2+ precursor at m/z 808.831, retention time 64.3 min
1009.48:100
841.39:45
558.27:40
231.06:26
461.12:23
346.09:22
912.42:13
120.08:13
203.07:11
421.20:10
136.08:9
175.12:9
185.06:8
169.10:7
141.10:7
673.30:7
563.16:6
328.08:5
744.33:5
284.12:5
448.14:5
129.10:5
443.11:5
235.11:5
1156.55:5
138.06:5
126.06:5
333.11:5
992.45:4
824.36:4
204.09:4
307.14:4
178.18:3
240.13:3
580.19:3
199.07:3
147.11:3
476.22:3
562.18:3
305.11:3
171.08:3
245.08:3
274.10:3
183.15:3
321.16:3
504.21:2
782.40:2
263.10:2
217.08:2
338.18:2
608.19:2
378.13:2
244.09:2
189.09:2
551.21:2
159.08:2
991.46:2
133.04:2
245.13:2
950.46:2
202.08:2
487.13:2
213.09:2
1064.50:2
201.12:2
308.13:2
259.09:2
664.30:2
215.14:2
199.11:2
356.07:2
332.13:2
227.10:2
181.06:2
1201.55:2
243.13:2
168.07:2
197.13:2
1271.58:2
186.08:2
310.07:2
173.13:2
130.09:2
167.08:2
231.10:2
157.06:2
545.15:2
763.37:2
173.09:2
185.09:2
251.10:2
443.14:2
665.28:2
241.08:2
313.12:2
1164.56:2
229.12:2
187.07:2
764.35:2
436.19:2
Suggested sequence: DDDDFPAPADGYYR, confident, 99%
PTMs: none
Formula: C71H93N17O27
Calculated mass: 1615.6427 Da
Intensity explained: 73%
Bond coverage: 11 of 13
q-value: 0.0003
Neutral mass: 1615.647 Da
Peaks accounted for: 120.08 immonium F | 136.08 immonium Y | 141.10 int PA-CO | 159.08 int AD-CO | 169.10 int PA | 175.12 y1 | 187.07 int AD | 203.07 a2 | 231.06 b2 | 235.11 int DF-CO | 240.13 int APA | 244.09 int ADG | 245.13 int FP | 263.10 int DF | 284.12 int PAD | 321.16 y2-NH3 | 328.08 b3-H2O | 338.18 y2 | 346.09 b3 | 378.13 int DDF | 421.20 y7(2+) | 443.11 b4-H2O | 461.12 b4 | 504.21 int PADGY | 558.27 y4 | 580.19 a5 | 608.19 b5 | 673.30 y5 | 744.33 y6 | 824.36 y7-NH3 | 841.39 y7 | 912.42 y8 | 991.46 y9-H2O | 992.45 y9-NH3 | 1009.48 y9 | 1156.55 y10 | 1271.58 y11

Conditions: Conditions of this sample: organism: Mus musculus; material: brain; treatment: sialidase. Proteins were digested with trypsin. Run on Orbitrap Fusion Lumos, fragmented with HCD.